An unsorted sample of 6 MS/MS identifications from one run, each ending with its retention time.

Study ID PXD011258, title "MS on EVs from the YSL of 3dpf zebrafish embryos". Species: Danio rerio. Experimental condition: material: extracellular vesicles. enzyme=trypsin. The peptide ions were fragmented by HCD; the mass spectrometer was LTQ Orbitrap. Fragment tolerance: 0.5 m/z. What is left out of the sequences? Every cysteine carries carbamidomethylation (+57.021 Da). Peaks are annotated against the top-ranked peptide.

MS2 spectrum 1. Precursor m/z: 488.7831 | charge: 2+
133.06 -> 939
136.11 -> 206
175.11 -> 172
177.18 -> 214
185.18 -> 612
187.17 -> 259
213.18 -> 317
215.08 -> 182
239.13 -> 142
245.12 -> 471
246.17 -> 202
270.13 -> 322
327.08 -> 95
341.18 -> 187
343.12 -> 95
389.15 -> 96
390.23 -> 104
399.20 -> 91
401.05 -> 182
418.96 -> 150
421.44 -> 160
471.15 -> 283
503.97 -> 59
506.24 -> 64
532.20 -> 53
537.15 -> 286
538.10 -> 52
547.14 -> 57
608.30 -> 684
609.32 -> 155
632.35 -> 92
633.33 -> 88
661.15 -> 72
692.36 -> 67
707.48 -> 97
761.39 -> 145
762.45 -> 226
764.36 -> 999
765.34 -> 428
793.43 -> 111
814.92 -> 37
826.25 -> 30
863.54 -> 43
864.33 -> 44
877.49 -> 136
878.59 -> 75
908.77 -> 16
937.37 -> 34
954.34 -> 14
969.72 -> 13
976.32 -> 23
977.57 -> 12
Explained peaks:
175.11: y1
185.18: a2
213.18: b2
215.08: y2-17
270.13: b3
341.18: a4
390.23: y4
537.15: y5
538.10: y5 M+1
608.30: y6
609.32: y6 M+1
707.48: y7
764.36: y8
765.34: y8 M+1
877.49: y9
878.59: y9 M+1
Putative peptide: VLGVAFASGR
Reliability: confident, 99%
Elution time: 65.2 minutes

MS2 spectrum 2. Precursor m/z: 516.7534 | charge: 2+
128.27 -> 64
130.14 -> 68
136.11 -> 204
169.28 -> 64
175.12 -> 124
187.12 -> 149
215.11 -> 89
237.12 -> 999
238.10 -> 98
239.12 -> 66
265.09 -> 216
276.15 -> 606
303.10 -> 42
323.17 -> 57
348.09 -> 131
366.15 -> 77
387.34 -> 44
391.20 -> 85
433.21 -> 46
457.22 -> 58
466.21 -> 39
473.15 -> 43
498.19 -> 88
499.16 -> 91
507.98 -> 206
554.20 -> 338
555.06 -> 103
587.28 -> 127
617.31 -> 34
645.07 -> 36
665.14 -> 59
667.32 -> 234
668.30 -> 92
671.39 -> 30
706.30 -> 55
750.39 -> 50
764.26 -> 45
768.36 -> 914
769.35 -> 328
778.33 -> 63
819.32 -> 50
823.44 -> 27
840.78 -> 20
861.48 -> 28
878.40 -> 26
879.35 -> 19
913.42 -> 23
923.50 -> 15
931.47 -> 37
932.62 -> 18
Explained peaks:
136.11: Y immonium
175.12: y1
237.12: a2
265.09: b2
276.15: y2
348.09: b3-18
366.15: b3
391.20: y3
457.22: y7-18^2+
466.21: y7^2+
507.98: precursor-18^2+
554.20: y4
555.06: y4 M+1
667.32: y5
668.30: y5 M+1
750.39: y6-18
768.36: y6
769.35: y6 M+1
913.42: y7-18
931.47: y7
932.62: y7 M+1
Putative peptide: TYTIYDTR
Reliability: confident, 99%
Elution time: 42.0 minutes

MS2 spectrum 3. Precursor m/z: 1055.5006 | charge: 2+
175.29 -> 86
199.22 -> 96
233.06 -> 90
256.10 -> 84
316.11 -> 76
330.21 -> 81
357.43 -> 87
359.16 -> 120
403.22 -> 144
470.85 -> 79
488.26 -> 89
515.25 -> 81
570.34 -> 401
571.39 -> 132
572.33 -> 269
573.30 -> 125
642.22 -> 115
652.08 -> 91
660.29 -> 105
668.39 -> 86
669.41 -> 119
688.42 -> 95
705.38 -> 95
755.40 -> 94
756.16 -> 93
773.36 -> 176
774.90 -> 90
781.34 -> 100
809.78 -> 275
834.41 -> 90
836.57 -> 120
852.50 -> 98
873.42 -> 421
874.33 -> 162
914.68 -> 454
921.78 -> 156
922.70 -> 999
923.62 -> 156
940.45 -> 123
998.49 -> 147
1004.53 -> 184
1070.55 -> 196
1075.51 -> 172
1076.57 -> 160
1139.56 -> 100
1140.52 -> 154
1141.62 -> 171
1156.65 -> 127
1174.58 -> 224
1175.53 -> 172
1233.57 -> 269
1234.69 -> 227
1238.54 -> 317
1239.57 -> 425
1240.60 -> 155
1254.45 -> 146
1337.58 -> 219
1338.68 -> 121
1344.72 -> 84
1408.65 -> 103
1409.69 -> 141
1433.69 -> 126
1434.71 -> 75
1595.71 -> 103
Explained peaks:
256.10: b3-18
359.16: y3
403.22: b4
488.26: a5
570.34: y5
571.39: y5 M+1
669.41: y6
755.40: b8-18
773.36: b8
873.42: y8
874.33: y8 M+1
1004.53: y9
1075.51: y10
1238.54: y11
1337.58: y12
1338.68: y12 M+1
1408.65: y13
Putative peptide: SSVEIDAAVYAMGM(+15.99)VPNPSR
Reliability: confident, 98%
Elution time: 97.8 minutes

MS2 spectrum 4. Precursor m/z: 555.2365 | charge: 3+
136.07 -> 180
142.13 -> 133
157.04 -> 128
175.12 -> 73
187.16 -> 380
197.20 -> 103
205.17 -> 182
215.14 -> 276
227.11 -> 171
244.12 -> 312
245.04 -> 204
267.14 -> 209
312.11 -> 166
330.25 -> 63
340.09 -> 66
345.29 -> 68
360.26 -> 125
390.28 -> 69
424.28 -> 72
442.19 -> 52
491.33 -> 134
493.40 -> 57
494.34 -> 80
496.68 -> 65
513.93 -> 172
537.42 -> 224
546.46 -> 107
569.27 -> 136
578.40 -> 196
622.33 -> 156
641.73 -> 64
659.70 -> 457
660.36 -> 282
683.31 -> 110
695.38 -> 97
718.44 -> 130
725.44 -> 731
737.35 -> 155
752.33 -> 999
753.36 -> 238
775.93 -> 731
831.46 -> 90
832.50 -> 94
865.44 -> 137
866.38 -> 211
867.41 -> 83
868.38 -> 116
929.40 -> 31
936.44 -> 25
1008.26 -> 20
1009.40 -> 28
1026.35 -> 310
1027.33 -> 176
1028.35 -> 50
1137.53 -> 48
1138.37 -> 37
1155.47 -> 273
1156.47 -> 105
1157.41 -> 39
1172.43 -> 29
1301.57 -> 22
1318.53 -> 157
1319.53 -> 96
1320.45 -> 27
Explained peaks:
136.07: Y immonium
187.16: a2
197.20: b2-18
215.14: b2
360.26: y3
491.33: y4
513.93: y8^2+
569.27: y9-18^2+
578.40: y9^2+ or b9-18^2+
622.33: y5
659.70: y10^2+
725.44: y11^2+
737.35: y6
775.93: y12^2+
866.38: y7
867.41: y7 M+1
1009.40: y8-17
1026.35: y8
1027.33: y8 M+1
1137.53: y9-18
1138.37: y9-18 M+1
1155.47: y9
1156.47: y9 M+1
1301.57: y10-17
1318.53: y10
1319.53: y10 M+1
Putative peptide: ITMYECEDMMGRK
Reliability: confident, 99%
Elution time: 53.1 minutes

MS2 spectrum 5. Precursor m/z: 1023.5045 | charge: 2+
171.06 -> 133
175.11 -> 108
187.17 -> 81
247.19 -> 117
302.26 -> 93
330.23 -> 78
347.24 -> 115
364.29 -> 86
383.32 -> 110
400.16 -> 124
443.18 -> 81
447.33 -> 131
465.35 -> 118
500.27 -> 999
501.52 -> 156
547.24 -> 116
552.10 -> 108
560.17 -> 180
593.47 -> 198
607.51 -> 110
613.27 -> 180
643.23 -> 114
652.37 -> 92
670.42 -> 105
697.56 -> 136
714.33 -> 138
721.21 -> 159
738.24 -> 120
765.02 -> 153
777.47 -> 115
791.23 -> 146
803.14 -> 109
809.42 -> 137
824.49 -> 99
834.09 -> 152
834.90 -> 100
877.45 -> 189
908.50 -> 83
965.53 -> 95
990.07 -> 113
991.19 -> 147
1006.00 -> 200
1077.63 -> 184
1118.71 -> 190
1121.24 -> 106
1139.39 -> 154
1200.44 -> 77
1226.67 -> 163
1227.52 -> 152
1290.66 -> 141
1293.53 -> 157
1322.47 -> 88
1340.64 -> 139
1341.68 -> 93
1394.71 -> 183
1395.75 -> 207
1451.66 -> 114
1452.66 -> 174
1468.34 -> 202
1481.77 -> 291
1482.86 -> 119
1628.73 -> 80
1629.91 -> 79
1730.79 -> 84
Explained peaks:
171.06: b2-18
175.11: y1
400.16: b4-18
500.27: y4
547.24: b5-18
613.27: y5
652.37: b6
714.33: y6
877.45: y7
1077.63: y9
1293.53: y11
1394.71: y12
1481.77: y13
1482.86: y13 M+1
1628.73: y14
1629.91: y14 M+1
Putative peptide: STQTFSTTDSLYTIPVER
Reliability: confident, 99%
Elution time: 87.3 minutes

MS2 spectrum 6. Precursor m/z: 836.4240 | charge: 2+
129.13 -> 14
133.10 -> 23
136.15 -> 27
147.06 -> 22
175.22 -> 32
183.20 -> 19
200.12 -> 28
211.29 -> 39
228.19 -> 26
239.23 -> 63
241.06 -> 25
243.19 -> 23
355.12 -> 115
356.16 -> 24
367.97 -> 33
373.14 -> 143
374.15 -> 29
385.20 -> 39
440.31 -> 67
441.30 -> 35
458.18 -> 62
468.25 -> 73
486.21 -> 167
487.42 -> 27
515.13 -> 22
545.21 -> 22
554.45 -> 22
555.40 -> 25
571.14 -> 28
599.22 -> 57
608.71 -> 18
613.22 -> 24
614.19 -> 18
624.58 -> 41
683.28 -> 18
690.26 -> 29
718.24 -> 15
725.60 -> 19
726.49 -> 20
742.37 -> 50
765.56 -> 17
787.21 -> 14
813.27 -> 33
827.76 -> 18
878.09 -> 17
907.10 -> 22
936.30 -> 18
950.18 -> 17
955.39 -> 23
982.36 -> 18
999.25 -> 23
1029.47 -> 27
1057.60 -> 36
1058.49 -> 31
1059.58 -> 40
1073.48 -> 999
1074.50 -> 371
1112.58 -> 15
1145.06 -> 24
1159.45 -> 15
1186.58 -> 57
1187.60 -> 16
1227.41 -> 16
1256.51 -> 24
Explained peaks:
136.15: Y immonium
175.22: y1
241.06: b2-18
355.12: b3-18
373.14: b3
374.15: b3 M+1
385.20: y3
458.18: a4
468.25: b4-18
486.21: b4
599.22: b5
742.37: y6
1073.48: y9
1074.50: y9 M+1
1186.58: y10
1187.60: y10 M+1
Putative peptide: EENLIPYAPEMPIR
Reliability: confident, 99%
Elution time: 101.7 minutes